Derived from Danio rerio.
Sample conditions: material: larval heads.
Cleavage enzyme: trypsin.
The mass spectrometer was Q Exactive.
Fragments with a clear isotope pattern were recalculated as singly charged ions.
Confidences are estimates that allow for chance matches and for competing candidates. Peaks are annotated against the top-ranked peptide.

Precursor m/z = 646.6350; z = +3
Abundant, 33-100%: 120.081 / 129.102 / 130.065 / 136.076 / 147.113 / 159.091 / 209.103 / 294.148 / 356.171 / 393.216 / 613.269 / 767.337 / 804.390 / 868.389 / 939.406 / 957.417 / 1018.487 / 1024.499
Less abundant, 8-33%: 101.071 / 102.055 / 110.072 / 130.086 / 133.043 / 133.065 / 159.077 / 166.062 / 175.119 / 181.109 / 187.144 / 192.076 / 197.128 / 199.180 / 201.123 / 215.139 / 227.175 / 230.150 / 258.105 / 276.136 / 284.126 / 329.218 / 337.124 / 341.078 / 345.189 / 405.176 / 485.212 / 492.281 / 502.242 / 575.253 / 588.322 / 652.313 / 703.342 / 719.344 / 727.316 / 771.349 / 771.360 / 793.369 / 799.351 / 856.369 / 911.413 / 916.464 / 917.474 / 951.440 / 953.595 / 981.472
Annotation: {"imm Q": 101.071, "imm E": 102.055, "imm H": 110.072, "imm F": 120.081, "y1-H2O": 129.102, "y1-NH3": 130.086, "imm C(cam)": 133.043, "y1": 147.113, "int. GT": 159.077, "imm W": 159.091, "a2": 181.109, "int. TL-CO": 187.144, "int. TL-H2O": 197.128, "b2": 209.103, "int. TL": 215.139, "y2-CH4SO": 230.150, "int. EQ": 258.105, "y2-H2O": 276.136, "y2": 294.148, "y3-CH4SO": 329.218, "b3": 356.171, "y3": 393.216, "int. FEQ": 405.176, "b4": 485.212, "y4": 492.281, "b5": 613.269, "y5": 652.313, "y6-CH4SO": 703.342, "y6": 767.337, "a6": 771.360, "b6": 799.351, "y7-CH4SO": 804.390, "b7": 856.369, "y7": 868.389, "y8-CH4SO": 917.474, "b8-H2O": 939.406, "b8": 957.417, "y8": 981.472}
Sequence: AHFEQWGTLTDC[+57.0215]VVM[+15.9949]K (0.99)
Calculated mass: 1936.8812 Da
Precursor error: +1.0 ppm
Share of listed intensity explained: 72%
Backbone bonds with an ion: 14 of 15
Source protein: Heterogeneous nuclear ribonucleoprotein A1 (hnrnpa1b, Q803K3)
Protein's organism: Danio rerio
Order not fixed by the main ion series: A1-H2